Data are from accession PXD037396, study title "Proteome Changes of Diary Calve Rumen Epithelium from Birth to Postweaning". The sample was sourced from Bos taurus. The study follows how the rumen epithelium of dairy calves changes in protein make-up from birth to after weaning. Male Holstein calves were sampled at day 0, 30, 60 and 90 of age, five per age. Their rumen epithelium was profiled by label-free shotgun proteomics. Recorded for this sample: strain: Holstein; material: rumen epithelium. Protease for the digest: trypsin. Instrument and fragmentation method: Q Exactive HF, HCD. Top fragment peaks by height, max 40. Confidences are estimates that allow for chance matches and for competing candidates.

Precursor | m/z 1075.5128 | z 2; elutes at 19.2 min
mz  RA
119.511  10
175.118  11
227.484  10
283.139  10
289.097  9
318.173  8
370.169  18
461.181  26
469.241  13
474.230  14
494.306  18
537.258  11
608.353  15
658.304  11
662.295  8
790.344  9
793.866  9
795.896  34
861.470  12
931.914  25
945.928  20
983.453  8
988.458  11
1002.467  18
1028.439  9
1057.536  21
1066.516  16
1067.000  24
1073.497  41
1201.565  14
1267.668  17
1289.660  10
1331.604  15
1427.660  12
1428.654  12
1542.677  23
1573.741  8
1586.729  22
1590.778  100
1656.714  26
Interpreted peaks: {"y4": 494.306, "y5": 608.353, "y13": 1590.778, "y13(2+)": 795.896, "b4": 461.181, "b12": 1427.660, "b13": 1542.677, "b14": 1656.714, "b16(2+)": 945.928, "b17(2+)": 1002.467, "y13-NH3": 1573.741, "b3-H2O": 283.139, "precursor-H2O(2+)": 1066.516, "precursor-NH3(2+)": 1067.000, "internal-QC(+57.02)": 289.097, "b12 13C": 1428.654}
Call: ATQC(+57.02)VPQEEIRDDNPHLK, good, 90%
Modifications: carbamidomethylation on C4 | Molecular formula: C89H144N28O32S | Bond coverage: 7 of 17 | Protein: GrpE protein homolog 1, mitochondrial (GRPEL1, Q3SZC1) | Protein's organism: Bos taurus